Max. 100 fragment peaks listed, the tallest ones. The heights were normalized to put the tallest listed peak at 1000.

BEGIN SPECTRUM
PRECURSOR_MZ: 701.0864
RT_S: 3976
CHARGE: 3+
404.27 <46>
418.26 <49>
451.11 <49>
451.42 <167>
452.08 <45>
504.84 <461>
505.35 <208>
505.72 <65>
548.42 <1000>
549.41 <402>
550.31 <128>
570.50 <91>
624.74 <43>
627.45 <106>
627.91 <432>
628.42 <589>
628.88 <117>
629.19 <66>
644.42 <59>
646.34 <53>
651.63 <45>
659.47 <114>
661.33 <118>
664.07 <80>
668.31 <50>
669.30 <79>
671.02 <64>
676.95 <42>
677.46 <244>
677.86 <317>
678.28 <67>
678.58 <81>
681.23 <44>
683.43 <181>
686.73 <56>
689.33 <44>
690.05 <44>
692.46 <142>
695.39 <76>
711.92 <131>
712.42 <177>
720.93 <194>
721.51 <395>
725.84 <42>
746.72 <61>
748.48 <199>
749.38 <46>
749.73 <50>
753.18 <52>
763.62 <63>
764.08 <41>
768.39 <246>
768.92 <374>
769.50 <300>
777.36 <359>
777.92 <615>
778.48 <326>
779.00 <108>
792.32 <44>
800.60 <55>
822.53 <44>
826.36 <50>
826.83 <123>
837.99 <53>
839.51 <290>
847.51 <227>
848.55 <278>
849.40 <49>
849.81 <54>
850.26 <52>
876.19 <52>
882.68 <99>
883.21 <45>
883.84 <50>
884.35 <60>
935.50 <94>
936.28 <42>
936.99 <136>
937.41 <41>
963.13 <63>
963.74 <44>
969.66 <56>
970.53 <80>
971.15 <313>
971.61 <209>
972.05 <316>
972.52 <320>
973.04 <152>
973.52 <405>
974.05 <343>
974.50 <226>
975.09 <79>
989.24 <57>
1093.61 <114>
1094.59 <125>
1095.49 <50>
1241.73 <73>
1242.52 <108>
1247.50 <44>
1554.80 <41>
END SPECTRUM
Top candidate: (tmtpro)-VK(tmtpro)GDMDVSLPK(tmtpro)
Reliability: very strong, 99%
Modifications: a TMTpro tag on the N-terminus, a TMTpro tag on K2 and a TMTpro tag on K11
Chemical formula: C75[13C]21H164N16[15N]6O26S
Theoretical neutral mass: 2100.2434 Da
Matched intensity: 32%
Backbone bonds with an ion: 8 of 10
Source protein: Neuroblast differentiation-associated protein AHNAK (AHNAK, Q09666)
Protein's organism: Homo sapiens
Observed mass: 2100.237 Da
Peak labels: 451.42 y1, 548.42 y2, 661.33 y3, 748.48 y4, 847.51 y5, 1093.61 y7, 404.27 b1, 504.84 b4^2, 570.50 b5^2, 627.91 b6^2, 677.86 b7^2, 720.93 b8^2, 777.92 b9^2, 644.42 y3-NH3, 711.92 b8-H2O^2, 768.39 b9-H2O^2, 549.41 y2+i, 749.38 y4+i

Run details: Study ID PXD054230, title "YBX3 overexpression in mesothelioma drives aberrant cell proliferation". The sample derives from Homo sapiens. Conditions of this sample: material: cultured cells; mixed conditions: mesothelioma patient-derived cell lines 7T, 8T, 13T and healthy primary control cells. Digestion enzyme: trypsin. Data were collected with CID fragmentation on Orbitrap Fusion Lumos. MS2 resolution: low (0.5 m/z tolerance).